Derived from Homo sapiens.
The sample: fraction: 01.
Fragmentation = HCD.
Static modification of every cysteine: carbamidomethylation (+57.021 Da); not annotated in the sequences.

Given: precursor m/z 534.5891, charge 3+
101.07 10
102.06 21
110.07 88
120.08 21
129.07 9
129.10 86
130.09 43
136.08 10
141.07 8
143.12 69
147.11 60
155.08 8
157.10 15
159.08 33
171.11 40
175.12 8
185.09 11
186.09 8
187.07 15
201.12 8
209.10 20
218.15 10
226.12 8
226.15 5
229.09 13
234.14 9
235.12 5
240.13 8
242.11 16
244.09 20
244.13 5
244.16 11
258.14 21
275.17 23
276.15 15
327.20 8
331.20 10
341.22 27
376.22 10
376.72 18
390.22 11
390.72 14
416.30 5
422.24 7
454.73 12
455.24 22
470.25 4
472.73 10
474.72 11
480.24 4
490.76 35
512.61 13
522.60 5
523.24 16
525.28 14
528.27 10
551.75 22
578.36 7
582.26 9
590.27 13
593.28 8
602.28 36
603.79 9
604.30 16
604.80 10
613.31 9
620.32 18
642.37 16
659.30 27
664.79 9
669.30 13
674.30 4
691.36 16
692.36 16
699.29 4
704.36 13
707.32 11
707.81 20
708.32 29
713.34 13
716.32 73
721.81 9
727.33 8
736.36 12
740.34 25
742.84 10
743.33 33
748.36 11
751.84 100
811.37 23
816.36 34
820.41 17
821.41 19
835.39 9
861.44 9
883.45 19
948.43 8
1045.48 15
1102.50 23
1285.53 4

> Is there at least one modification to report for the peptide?
Modifications to report: none.

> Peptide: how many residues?
16 amino acid residues.

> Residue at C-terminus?
K, that is, lysine.

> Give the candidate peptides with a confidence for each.
#1 VANNTGPHAASCFGAK (0.99)

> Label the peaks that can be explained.
147.11 y1
218.15 y2
275.17 y3
422.24 y4
582.26 y5
669.30 y6
740.34 y7
811.37 y8
948.43 y9
474.72 y9^2
1045.48 y10
523.24 y10^2
1102.50 y11
551.75 y11^2
602.28 y12^2
659.30 y13^2
716.32 y14^2
751.84 y15^2
171.11 b2
129.10 y1-H2O
130.09 y1-NH3
201.12 y2-NH3
258.14 y3-NH3
593.28 y12-H2O^2
707.32 y14-H2O^2
707.81 y14-NH3^2
742.84 y15-H2O^2
743.33 y15-NH3^2
143.12 a2
101.07 internal GA-CO
129.07 internal GA
141.07 internal TG-H2O
155.08 internal GP
159.08 internal TG
186.09 internal AN
209.10 internal HA
229.09 internal NN
235.12 internal PH
110.07 imm H
120.08 imm F

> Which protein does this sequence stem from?
Catenin delta-1 (CTNND1, O60716), residues 607 to 622.

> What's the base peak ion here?
m/z 751.84, ion y15^2, the last 15 residues (ANNTGPHAASCFGAK), charge 2+.

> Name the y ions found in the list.
y1, y2, y3, y4, y5, y6, y7, y8, y9, y10, y11, y12, y13, y14 and y15.

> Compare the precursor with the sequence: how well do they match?
Referenced to the computed m/z of 534.5878, the error is +2.4 ppm.